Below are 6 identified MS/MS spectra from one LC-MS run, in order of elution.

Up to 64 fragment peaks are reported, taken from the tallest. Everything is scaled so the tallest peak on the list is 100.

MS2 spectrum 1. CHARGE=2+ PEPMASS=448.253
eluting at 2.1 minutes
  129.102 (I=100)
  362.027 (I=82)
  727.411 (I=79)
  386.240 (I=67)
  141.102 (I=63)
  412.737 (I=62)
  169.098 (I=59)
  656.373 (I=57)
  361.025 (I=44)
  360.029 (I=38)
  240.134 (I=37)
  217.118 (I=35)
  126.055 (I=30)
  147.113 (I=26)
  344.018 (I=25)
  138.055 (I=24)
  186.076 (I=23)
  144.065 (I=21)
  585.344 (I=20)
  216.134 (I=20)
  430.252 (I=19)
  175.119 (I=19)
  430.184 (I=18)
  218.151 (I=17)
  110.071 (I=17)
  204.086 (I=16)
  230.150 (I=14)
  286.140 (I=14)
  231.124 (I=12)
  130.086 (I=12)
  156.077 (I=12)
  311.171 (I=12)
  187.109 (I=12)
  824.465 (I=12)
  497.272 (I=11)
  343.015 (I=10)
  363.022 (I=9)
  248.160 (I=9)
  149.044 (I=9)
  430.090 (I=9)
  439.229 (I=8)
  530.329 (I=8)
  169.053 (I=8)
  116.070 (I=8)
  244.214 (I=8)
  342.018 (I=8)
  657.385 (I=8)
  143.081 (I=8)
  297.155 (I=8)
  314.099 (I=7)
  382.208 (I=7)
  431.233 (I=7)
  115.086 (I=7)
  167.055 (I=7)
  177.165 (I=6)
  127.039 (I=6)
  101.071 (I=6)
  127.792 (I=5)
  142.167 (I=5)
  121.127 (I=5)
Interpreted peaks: Q immonium = 101.07; internal-AA-CO = 115.09; y1-H2O = 129.10; y1-NH3 = 130.09; a2 = 141.10; internal-AA = 143.08; y1 = 147.11; b2 = 169.10; y2 = 218.15; b3 = 240.13; internal-AQP = 297.16; b4 = 311.17; b5 = 382.21; y4 = 386.24; y9(2+) = 412.74; internal-PAAAQ = 439.23; y5-NH3 = 497.27; y7 = 656.37; y8 = 727.41; y9 = 824.47
Proposed sequence: APAAAQPAAK, 0.99
Chemical formula: C39H66N12O12
Bond coverage: 8 of 9
Protein match: Late histone H1-like (LOC103516822, A0A3Q0J918)

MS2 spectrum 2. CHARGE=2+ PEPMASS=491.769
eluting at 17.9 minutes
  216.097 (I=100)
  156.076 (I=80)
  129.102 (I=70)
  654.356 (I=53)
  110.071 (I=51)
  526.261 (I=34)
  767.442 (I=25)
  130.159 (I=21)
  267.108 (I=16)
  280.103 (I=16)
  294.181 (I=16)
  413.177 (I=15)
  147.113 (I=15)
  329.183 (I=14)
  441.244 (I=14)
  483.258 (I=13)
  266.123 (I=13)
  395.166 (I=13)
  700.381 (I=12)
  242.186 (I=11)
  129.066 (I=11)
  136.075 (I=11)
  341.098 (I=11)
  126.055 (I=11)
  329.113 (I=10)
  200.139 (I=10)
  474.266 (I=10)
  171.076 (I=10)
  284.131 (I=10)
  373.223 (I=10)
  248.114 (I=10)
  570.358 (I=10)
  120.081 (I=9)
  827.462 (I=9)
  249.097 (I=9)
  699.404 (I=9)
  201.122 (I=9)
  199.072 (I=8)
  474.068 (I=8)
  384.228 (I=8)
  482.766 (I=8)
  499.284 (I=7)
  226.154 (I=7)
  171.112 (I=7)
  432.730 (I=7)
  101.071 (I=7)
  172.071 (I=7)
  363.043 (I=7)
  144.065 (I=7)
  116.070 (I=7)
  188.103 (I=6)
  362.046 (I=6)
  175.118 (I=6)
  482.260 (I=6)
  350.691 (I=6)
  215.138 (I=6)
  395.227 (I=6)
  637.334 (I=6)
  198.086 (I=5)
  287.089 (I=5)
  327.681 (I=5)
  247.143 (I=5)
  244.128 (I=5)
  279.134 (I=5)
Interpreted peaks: Q immonium = 101.07; H immonium = 110.07; y1 = 156.08; a2 = 188.10; b2-H2O = 198.09; b2-NH3 = 199.07; b2 = 216.10; internal-IK = 242.19; y2-H2O = 266.12; y2-NH3 = 267.11; y2 = 284.13; y5(2+) = 327.68; b3 = 329.18; y6(2+) = 384.23; y3-H2O = 395.17; y3 = 413.18; y7-NH3(2+) = 432.73; y7(2+) = 441.24; prec-H2O(2+) = 482.77; prec-NH3(2+) = 483.26; internal-KIEQ = 499.28; y4 = 526.26; b5 = 570.36; y5-NH3 = 637.33; y5 = 654.36; b6 = 699.40; y6 = 767.44; b7 = 827.46
Proposed sequence: TNIKIEQH, 0.99
Chemical formula: C42H71N13O14
Bond coverage: 7 of 7

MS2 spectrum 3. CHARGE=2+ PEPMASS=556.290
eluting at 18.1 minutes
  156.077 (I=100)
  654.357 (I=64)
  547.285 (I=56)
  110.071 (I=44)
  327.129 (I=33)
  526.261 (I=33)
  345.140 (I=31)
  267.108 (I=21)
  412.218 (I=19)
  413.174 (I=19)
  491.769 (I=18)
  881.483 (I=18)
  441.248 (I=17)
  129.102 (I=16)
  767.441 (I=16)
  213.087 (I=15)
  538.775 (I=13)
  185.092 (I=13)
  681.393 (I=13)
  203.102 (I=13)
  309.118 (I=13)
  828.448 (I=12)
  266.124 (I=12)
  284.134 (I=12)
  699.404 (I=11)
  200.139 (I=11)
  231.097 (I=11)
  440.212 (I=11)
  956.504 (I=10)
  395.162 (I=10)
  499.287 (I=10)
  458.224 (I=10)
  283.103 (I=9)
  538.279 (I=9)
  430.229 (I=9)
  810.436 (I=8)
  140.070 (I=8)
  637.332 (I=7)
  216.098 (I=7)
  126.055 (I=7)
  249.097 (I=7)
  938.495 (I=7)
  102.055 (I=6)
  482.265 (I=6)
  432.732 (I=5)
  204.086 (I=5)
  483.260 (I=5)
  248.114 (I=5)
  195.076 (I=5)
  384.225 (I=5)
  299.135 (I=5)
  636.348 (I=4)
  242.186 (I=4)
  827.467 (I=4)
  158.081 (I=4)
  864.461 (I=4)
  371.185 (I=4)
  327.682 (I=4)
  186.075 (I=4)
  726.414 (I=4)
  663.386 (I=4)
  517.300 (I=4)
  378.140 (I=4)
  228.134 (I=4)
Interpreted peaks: a1 = 102.06; H immonium = 110.07; y1 = 156.08; internal-NI-CO = 200.14; a2 = 203.10; b2-H2O = 213.09; internal-TN = 216.10; internal-NI = 228.13; b2 = 231.10; internal-IK = 242.19; y2-H2O = 266.12; y2-NH3 = 267.11; y2 = 284.13; b3-H2O = 327.13; y5(2+) = 327.68; b3 = 345.14; y6(2+) = 384.23; y3 = 413.17; a4 = 430.23; y7-NH3(2+) = 432.73; b4-H2O = 440.21; y7(2+) = 441.25; b4 = 458.22; y8-NH3(2+) = 483.26; y8(2+) = 491.77; internal-KIEQ = 499.29; y4 = 526.26; prec-H2O(2+) = 547.29; y5-H2O = 636.35; y5-NH3 = 637.33; y5 = 654.36; b6-H2O = 681.39; b6 = 699.40; y6 = 767.44; b7-H2O = 810.44; b7 = 828.45; y7-NH3 = 864.46; y7 = 881.48; b8-H2O = 938.50; b8 = 956.50
Proposed sequence: ETNIKIEQH, 0.99
Chemical formula: C47H78N14O17
Bond coverage: 8 of 8

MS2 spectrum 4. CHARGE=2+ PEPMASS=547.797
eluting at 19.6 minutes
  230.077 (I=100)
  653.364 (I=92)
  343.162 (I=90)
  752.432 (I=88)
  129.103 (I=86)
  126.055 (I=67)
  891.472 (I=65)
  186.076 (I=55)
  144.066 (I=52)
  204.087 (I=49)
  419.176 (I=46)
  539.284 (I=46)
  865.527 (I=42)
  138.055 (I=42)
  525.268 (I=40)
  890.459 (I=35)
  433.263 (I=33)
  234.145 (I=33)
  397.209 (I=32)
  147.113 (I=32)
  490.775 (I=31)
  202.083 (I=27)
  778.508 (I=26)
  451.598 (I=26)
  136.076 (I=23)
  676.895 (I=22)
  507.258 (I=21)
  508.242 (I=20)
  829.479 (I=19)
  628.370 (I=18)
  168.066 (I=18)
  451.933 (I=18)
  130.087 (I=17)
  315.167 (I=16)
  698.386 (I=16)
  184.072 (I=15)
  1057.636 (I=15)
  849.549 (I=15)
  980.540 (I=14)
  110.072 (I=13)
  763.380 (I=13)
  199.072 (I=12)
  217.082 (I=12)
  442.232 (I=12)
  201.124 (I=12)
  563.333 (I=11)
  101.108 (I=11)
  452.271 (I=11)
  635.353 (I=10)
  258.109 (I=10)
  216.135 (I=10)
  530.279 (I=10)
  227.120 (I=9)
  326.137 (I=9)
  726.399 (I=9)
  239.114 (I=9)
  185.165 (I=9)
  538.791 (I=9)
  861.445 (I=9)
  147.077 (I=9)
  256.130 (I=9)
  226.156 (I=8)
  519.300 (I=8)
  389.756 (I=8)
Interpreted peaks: K immonium = 101.11; y1-H2O = 129.10; y1-NH3 = 130.09; Y immonium = 136.08; y1 = 147.11; a2 = 202.08; y2-H2O = 216.14; b2 = 230.08; y2 = 234.15; a3 = 315.17; b3-NH3 = 326.14; b3 = 343.16; y3 = 397.21; y7(2+) = 433.26; b4 = 442.23; y8(2+) = 490.78; y4-H2O = 507.26; y4-NH3 = 508.24; y4 = 525.27; prec-H2O(2+) = 538.79; prec-NH3(2+) = 539.28; y5-H2O = 635.35; y5 = 653.36; b6 = 698.39; y6 = 752.43; b7 = 861.45; y8 = 980.54
Proposed sequence: NDLVKQYSK, 0.99
Chemical formula: C48H79N13O16
Bond coverage: 8 of 8

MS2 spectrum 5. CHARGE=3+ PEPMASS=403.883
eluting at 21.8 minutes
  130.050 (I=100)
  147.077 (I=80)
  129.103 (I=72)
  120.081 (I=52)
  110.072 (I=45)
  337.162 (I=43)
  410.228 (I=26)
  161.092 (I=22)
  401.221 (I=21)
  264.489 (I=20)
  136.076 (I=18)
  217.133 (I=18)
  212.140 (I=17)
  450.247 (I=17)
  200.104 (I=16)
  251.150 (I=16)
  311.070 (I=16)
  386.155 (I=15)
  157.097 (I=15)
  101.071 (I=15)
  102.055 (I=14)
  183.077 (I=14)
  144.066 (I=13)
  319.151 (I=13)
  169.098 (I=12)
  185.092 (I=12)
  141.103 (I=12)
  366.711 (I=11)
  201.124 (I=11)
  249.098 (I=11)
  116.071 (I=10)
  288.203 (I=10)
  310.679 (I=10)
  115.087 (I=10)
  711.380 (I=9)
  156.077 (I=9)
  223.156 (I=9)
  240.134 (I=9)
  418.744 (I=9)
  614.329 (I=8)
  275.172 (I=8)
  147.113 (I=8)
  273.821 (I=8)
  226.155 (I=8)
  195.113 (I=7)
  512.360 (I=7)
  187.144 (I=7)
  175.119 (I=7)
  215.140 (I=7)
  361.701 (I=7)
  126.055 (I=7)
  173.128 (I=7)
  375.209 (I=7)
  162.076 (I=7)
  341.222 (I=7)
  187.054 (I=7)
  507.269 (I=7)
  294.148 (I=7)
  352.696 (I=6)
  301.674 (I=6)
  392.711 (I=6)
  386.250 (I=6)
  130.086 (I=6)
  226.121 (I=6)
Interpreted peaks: Q immonium = 101.07; H immonium = 110.07; F immonium = 120.08; y1-NH3 = 130.05; y1 = 147.08; internal-SP-CO = 157.10; b2-NH3 = 183.08; internal-SP = 185.09; internal-PP = 195.11; b2 = 200.10; internal-HL-CO = 223.16; internal-HL = 251.15; y2 = 294.15; b3-H2O = 319.15; b3 = 337.16; b7-H2O(2+) = 352.70; b7(2+) = 361.70; b8-H2O(2+) = 401.22; b8(2+) = 410.23; b4 = 450.25; b5 = 507.27
Proposed sequence: AQHLGKSPPFQ, 0.99
Chemical formula: C55H84N16O15
Bond coverage: 8 of 10
Protein match: Myosin heavy chain, muscle-like isoform X2 (LOC103524328, A0A3Q0JLG5)

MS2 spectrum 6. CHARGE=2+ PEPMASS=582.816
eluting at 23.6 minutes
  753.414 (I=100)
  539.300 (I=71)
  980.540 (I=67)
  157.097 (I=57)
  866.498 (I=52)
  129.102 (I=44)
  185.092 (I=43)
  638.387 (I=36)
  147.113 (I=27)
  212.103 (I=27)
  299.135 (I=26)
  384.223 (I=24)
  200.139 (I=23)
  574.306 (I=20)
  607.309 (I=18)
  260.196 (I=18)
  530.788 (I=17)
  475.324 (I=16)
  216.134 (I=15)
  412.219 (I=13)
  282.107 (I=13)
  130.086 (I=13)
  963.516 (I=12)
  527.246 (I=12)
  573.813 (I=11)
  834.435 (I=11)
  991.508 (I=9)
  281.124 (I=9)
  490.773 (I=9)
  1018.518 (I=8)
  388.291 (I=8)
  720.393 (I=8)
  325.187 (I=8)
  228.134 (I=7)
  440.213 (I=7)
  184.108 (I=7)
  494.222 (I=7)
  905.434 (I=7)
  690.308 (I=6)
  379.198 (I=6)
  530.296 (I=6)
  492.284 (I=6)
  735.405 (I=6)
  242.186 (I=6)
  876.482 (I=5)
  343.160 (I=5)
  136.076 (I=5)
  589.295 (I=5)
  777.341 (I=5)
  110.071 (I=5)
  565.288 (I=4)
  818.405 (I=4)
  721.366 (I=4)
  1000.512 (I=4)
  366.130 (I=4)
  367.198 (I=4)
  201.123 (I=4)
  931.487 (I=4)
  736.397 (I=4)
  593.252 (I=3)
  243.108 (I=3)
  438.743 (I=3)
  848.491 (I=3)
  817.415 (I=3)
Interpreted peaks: y1-H2O = 129.10; y1-NH3 = 130.09; Y immonium = 136.08; y1 = 147.11; a2 = 157.10; internal-PN-CO = 184.11; b2 = 185.09; internal-NI-CO = 200.14; internal-PN = 212.10; internal-SK = 216.13; internal-NI = 228.13; y2-H2O = 242.19; y2 = 260.20; b3-H2O = 281.12; b3-NH3 = 282.11; b3 = 299.14; internal-PNI = 325.19; internal-NID = 343.16; internal-DYS = 366.13; internal-YSK = 379.20; a4 = 384.22; y3 = 388.29; b4 = 412.22; internal-PNID = 440.21; y4 = 475.32; y8(2+) = 490.77; internal-YSKI = 492.28; internal-DYSK = 494.22; b5 = 527.25; y9-H2O(2+) = 530.30; y9-NH3(2+) = 530.79; y9(2+) = 539.30; prec-H2O(2+) = 573.81; prec-NH3(2+) = 574.31; y5 = 638.39; b6 = 690.31; y6-H2O = 735.41; y6 = 753.41; b7 = 777.34; y7-H2O = 848.49; y7 = 866.50; b8 = 905.43; y8-NH3 = 963.52; y8 = 980.54; b9-H2O = 1000.51; b9 = 1018.52
Proposed sequence: SPNIDYSKIK, 0.99
Chemical formula: C52H85N13O17
Bond coverage: 9 of 9
Protein match: Putative mitochondrial NADH dehydrogenase (Ubiquinone) 1 alpha subcomplex (Q0PXZ1)

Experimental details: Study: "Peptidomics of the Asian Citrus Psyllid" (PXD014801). The sample was prepared from Diaphorina citri. The study develops methods to extract endogenous peptides from the Asian citrus psyllid, the insect vector of the bacteria causing Huanglongbing, and describes its native peptidome with a focus on candidate neuropeptides. Phenol, chloroform/methanol and TCA/acetone extraction methods were compared. Peptides extracted with phenol, chloroform/methanol or TCA/acetone methods, separated by centrifugal ultrafiltration, desalted, and analysed by high-resolution LC-MS/MS on an Orbitrap Fusion Lumos. Sample preparation did not include digestion with a protease. Mass spectrometer: Orbitrap Fusion Lumos.